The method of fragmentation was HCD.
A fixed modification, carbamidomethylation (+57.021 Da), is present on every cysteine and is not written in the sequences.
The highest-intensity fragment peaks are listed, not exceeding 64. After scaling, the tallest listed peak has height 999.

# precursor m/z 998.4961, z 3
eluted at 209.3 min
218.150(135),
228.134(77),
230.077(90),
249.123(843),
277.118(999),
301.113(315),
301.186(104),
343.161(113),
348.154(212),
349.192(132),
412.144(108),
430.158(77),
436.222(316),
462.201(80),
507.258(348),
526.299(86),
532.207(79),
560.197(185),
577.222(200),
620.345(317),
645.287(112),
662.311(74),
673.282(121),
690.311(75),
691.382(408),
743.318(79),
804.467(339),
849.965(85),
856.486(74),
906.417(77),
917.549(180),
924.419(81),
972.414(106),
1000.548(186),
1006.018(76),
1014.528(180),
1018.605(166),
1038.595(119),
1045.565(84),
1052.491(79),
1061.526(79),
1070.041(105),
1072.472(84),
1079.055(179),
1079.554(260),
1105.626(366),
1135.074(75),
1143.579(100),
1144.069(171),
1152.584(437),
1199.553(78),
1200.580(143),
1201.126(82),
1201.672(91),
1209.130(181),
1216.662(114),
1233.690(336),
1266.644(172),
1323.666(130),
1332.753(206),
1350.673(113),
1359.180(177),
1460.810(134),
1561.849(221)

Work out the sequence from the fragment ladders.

A precursor at m/z 998.4961 with charge 3+ means a neutral mass of 2992.466 Da.

Stepping through the y ions from the C-terminus, beginning from water plus a proton (19.018):
y2 218.150: +199.132 = a gap that could be A + K
y3 349.192: +131.042 = M
y4 436.222: +87.030 = S
y5 507.258: +71.036 = A
y6 620.345: +113.087 = L/I
y7 691.382: +71.037 = A
y8 804.467: +113.085 = L/I
y9 917.549: +113.082 = L/I
y10 1018.605: +101.056 = T
y11 1105.626: +87.021 = S
y12 1233.690: +128.064 = Q
y13 1332.753: +99.063 = V
y14 1460.810: +128.057 = Q
y15 1561.849: +101.039 = T
Going from the last y ion to the whole peptide (MH+): 1431.62 = a gap of unknown composition

Reading from the N-terminal end, the b series starts at a proton (1.007):
b2 277.118: +276.111 = a gap that could be E + F
b3 348.154: +71.036 = A
b4 462.201: +114.047 = N
b5 577.222: +115.021 = D
b6 690.311: +113.089 = L/I

Between the cleavages of b 690.311 and y 1561.849, by the precursor mass: 742.32 = a gap of unknown composition

Reading, N- to C-terminus: [276.111 Da]ANDL[742.32 Da]TQVQSTLLALASM[199.132 Da] (unresolved stretches are given as masses). Read L as L or I.

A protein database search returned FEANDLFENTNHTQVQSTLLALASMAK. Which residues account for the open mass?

FE accounts for the 276.111 gap (calc. 276.111).
FENTNH accounts for the 742.32 gap (calc. 742.303).
AK accounts for the 199.132 gap (calc. 199.132).
Calculated mass 2992.460 Da; observed 2992.466 Da.

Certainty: very strong
Assignments: y2 218.150, int(QV) 228.134, int(ND) 230.077, a2 249.123, b2 277.118, int(AND) 301.113, int(NDL) 343.161, b3 348.154, y3 349.192, int(EAND) 430.158, y4 436.222, b4 462.201, y5 507.258, b5-NH3 560.197, b5 577.222, y6 620.345, a6 662.311, b6-NH3 673.282, b6 690.311, y7 691.382, y8 804.467, y16^2+ 849.965, y9 917.549, y19-NH3^2+ 1006.018, y19^2+ 1014.528, y10 1018.605, y20-H2O^2+ 1070.041, y20^2+ 1079.055, y20^2+ M+1 1079.554, y11 1105.626, y21-H2O^2+ 1143.579, y21-NH3^2+ 1144.069, y21^2+ 1152.584, y22^2+ 1209.130, y12-NH3 1216.662, y12 1233.690, y23^2+ 1266.644, y24^2+ 1323.666, y13 1332.753, y25-NH3^2+ 1350.673, y25^2+ 1359.180, y14 1460.810, y15 1561.849